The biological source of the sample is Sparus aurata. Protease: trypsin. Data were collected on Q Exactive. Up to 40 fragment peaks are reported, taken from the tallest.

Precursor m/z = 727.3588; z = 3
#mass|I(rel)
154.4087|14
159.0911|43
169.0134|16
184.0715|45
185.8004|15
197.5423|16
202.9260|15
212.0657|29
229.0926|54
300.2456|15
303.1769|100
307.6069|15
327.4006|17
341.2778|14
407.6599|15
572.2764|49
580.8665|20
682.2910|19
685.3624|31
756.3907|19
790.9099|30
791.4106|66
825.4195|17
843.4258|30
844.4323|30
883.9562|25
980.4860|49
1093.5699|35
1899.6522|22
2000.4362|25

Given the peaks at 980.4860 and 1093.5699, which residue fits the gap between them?
Gap: 113.0839 | Match: leucine or isoleucine (L/I) | Residue mass: 113.0841

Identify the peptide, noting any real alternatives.
NNWGQPVYQLHSAIGPDQR, probability 99%

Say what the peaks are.
ion	m/z
y2+	303.1769
b2+	229.0926
y5+	572.2764
y9+	980.4860
Imm-W	159.0911
y10+	1093.5699
y6+	685.3624
y14++	790.9099
y8+ 13C	844.4323
y8+	843.4258
b2-NH3+	212.0657
y7+	756.3907
y8-H2O+	825.4195

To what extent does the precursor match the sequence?
The mass error is -0.6 ppm, as the calculated m/z is 727.3592.

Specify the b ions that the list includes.
b2.